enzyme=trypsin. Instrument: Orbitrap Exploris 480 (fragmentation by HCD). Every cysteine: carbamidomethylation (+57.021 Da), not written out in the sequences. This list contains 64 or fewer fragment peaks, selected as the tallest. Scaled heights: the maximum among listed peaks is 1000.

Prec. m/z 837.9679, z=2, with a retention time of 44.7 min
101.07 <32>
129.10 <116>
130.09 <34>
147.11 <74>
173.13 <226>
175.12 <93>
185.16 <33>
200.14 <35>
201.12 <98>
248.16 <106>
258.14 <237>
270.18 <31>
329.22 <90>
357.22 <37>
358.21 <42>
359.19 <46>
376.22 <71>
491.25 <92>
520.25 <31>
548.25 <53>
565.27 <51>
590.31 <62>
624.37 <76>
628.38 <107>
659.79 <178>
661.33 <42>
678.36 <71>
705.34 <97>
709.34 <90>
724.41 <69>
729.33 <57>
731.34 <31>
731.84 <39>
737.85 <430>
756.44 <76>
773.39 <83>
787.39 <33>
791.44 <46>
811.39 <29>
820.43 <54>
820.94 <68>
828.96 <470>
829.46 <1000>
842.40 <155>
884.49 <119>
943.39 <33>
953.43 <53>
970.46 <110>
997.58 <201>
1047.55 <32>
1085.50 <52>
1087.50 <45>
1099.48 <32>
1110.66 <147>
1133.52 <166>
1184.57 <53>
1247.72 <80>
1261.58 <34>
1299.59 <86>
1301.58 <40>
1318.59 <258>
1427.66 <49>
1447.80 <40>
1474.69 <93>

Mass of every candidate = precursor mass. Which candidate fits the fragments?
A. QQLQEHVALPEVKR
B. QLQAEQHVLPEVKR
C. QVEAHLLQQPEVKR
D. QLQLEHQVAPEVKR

Answer: C

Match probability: 99%
Assignments: 175.12 is y1+ | 628.38 is y5+ | 756.44 is y6+ | 884.49 is y7+ | 997.58 is y8+ | 1110.66 is y9+ | 1247.72 is y10+ | 624.37 is y10++ | 1447.80 is y12+ | 724.41 is y12++ | 565.27 is b5+ | 678.36 is b6+ | 791.44 is b7+ | 1047.55 is b9+ | 548.25 is b5-NH3+ | 661.33 is b6-NH3+ | 101.07 is a1+ | 200.14 is a2+ | 828.96 is prec-H2O++ | 829.46 is prec-NH3++
Apparently also in the isolation window: SIGVGQYQHDVDQTK [z=2] - 147.11 is y1+ | 201.12 is b2+ | 248.16 is y2+ | 258.14 is b3+ | 376.22 is y3+ | 491.25 is y4+ | 590.31 is y5+ | 705.34 is y6+ | 842.40 is y7+ | 970.46 is y8+ | 1085.50 is b10+ | 1133.52 is y9+ | 1184.57 is b11+ | 1261.58 is y10+ | 1299.59 is b12+ | 1427.66 is b13+ | 1474.69 is y13+